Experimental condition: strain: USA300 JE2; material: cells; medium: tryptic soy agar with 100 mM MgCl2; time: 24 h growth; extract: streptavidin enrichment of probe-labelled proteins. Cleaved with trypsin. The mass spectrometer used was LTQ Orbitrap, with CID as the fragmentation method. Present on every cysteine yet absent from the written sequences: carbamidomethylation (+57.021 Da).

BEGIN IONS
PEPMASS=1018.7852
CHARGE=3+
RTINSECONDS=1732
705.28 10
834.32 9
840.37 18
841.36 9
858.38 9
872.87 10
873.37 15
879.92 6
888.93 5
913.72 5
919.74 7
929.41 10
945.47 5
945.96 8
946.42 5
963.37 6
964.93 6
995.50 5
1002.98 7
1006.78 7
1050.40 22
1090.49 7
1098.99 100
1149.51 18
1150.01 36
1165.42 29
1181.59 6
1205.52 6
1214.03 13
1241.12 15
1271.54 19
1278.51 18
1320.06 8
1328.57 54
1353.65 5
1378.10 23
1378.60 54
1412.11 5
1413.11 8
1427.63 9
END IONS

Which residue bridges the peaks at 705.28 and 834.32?
The distance between the peaks is 129.04, which fits the residue mass of glutamate (E), 129.04.

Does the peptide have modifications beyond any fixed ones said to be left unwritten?
No modification to report.

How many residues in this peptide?
Length: 28 residues.

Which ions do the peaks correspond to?
705.28 (y6), 834.32 (y7 +E), 963.37 (y8 +E), 1050.40 (y9 +S), 1165.42 (y10 +D), 1278.51 (y11 +I), 872.87 (y15++), 929.41 (y16++ +I), 964.93 (y17++ +A), 1098.99 (y20++ +PGN), 1149.51 (y21++ +T), 1214.03 (y22++ +E), 1271.54 (y23++ +D), 1328.57 (y24++ +N), 1378.10 (y25++ +V), 1427.63 (y26++ +V), 858.38 (b8), 888.93 (b17++), 945.47 (b18++ +I), 1002.98 (b19++ +D), 1412.11 (b26++), 1205.52 (y22-NH3++), 1320.06 (y24-NH3++), 840.37 (b8-H2O), 841.36 (b8-NH3), 879.92 (b17-H2O++), 873.37 (y15++ isotope), 945.96 (b18++ isotope), 1150.01 (y21++ isotope), 1378.60 (y25++ isotope)

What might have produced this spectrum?
EAVVNDETPGNAIHTEVIDSEENDEDGR
Match confidence: near certain, 99%
Close rivals: none

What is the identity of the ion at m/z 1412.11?
The annotation at m/z 1412.11 is b26++, which stands for the first 26 residues (EAVVNDETPGNAIHTEVIDSEENDED), charge 2+.

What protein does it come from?
DNA gyrase subunit A (gyrA, P20831), residues 838 to 865; the same sequence is also encoded elsewhere (other genes: 3).